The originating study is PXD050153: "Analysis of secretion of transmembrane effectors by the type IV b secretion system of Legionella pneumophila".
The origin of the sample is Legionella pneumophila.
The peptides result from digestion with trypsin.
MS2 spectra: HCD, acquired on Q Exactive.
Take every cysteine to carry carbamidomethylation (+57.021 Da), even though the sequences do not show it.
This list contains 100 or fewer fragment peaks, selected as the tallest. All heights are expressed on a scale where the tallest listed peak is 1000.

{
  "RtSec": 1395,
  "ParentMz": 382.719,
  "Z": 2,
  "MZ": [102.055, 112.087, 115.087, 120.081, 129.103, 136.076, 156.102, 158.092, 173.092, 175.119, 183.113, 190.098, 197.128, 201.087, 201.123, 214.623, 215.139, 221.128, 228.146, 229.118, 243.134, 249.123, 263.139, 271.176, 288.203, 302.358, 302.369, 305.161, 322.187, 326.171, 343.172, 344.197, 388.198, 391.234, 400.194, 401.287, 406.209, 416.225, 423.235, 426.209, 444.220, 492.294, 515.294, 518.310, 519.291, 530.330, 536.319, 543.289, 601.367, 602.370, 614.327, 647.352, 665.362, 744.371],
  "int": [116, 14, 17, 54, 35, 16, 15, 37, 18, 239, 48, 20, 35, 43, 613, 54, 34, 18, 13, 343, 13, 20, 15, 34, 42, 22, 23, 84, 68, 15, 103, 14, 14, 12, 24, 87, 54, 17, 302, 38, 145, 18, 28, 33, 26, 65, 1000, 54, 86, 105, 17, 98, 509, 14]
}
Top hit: VEPHLGI, leaning
Marked peaks: {"102.055": "imm. E", "201.123": "a2", "229.118": "b2", "326.171": "b3", "536.319": "y5", "647.352": "y6-H2O", "665.362": "y6"}